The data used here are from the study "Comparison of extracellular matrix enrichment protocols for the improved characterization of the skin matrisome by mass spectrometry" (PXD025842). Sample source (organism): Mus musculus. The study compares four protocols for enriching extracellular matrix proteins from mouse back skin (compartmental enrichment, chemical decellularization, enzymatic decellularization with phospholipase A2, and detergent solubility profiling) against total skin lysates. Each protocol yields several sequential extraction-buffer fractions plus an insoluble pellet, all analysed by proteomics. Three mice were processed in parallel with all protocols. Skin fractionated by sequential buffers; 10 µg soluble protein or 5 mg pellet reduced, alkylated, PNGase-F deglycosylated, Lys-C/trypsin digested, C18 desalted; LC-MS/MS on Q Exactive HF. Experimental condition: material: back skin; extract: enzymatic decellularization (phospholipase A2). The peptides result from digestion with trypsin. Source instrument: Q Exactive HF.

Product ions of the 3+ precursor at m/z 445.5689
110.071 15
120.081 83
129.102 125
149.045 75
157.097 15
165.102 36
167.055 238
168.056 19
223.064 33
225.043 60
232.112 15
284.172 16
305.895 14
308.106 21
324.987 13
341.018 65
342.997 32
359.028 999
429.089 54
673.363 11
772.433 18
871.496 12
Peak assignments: 284.172 [y2], 673.363 [y5], 772.433 [y6], 871.496 [y7], 157.097 [b2], 129.102 [a2], 110.071 [imm. H], 120.081 [imm. F]
Peptide candidates: {"GVFC(+57.02)VVEIFHK": 0.90}
Modified residues: carbamidomethylation on C4 | Explained intensity: 15% | Bonds covered: 5 of 10 | Taxon: Mus musculus | Observed mass: 1333.685 Da